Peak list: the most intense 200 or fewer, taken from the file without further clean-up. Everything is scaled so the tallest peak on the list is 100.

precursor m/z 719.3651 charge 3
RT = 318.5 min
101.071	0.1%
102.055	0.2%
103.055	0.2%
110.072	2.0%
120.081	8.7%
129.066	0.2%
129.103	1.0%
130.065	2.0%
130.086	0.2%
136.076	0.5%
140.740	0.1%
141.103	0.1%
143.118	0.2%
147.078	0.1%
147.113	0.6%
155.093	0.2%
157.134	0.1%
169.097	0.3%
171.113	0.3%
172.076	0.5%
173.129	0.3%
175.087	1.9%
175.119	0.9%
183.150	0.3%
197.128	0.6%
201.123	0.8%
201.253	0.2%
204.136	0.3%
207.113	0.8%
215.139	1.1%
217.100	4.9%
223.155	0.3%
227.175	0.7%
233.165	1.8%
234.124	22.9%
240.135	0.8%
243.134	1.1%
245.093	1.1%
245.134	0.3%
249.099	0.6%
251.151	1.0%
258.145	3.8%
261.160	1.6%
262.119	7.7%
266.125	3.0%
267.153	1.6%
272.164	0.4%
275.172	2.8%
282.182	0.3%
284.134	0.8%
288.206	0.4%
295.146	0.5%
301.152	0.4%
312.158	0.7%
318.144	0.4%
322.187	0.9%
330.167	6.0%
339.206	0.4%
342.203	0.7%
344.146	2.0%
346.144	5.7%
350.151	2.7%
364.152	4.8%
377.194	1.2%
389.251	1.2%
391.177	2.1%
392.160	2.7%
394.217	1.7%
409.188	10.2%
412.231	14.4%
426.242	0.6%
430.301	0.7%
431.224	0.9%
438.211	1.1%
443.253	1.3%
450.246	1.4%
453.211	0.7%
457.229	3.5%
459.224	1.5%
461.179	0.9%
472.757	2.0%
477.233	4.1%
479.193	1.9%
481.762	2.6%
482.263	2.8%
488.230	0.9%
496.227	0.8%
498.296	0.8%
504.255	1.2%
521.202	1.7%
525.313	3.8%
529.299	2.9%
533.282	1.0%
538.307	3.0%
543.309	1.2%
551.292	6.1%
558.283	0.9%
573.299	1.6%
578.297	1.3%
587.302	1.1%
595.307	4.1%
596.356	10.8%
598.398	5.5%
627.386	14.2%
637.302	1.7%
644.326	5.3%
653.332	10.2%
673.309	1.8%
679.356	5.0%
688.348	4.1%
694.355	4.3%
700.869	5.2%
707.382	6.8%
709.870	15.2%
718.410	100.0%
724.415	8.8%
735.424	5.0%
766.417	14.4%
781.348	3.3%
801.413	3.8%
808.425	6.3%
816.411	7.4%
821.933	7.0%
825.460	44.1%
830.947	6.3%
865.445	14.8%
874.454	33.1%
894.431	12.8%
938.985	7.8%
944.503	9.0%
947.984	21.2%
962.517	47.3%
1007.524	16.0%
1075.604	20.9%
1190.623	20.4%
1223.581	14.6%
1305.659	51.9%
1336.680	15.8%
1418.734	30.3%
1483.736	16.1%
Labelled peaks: 147.113 y1, 275.172 y2, 412.231 y3, 525.313 y4, 596.356 y5, 724.415 y6, 825.460 y7, 962.517 y8, 481.762 y8 2+, 1075.604 y9, 538.307 y9 2+, 1190.623 y10, 1305.659 y11, 653.332 y11 2+, 1418.734 y12, 709.870 y12 2+, 766.417 y13 2+, 830.947 y14 2+, 874.454 y15 2+, 947.984 y16 2+, 262.119 b2, 409.188 b3, 496.227 b4, 129.103 y1-H2O, 130.086 y1-NH3, 258.145 y2-NH3, 707.382 y6-NH3, 808.425 y7-NH3, 944.503 y8-H2O, 472.757 y8-H2O 2+, 529.299 y9-H2O 2+, 587.302 y10-NH3 2+, 644.326 y11-H2O 2+, 700.869 y12-H2O 2+, 821.933 y14-H2O 2+, 865.445 y15-H2O 2+, 938.985 y16-H2O 2+, 245.093 b2-NH3, 391.177 b3-H2O, 392.160 b3-NH3, 479.193 b4-NH3, 234.124 a2, 215.139 int(EL-CO), 223.155 int(LH-CO), 227.175 int(LL), 243.134 int(EL), 251.151 int(LH), 266.125 int(HQ), 295.146 int(FF), 301.152 int(TQA), 312.158 int(SEL-H2O), 322.187 int(AIH), 330.167 int(SEL), 342.203 int(LLD), 344.146 int(LDD), 364.152 int(FSE), 438.211 int(HTQA), 443.253 int(SELL), 450.246 int(QAIH), 457.229 int(LLDD), 477.233 int(FSEL), 101.071 Q immonium, 102.055 E immonium, 110.072 H immonium, 120.081 F immonium, 482.263 y8 2+ 13C
Top candidate: NFFSELLDDLHTQAIHQK (0.99)
Elemental formula: C97H146N26O30
Calculated monoisotopic mass: 2155.0698 Da
Share of listed intensity explained: 64%
Backbone bonds with an ion: 16 of 17
Source protein: Protein SEY1 homolog (BN1205_100080, A0A125YGV4)
Residues: 704-721
Taxon: Toxoplasma gondii
Precursor neutral mass: 2155.073 Da

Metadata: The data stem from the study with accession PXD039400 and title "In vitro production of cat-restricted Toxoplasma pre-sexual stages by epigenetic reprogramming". Species in the dataset: Homo sapiens and Toxoplasma gondii RH. Recorded for this sample: strain: RH AP2XII-1 mAID / AP2XI-2 mAID; material: infected human foreskin fibroblast cells; genotype: AP2XII-1 and AP2XI-2 conditional double knockdown (auxin-inducible degron); treatment: indole-3-acetic acid (AP2 depletion); time: 48 h; medium: DMEM with 10% fetal bovine serum. Protein digestion was performed with trypsin. Data were collected on Q Exactive HF.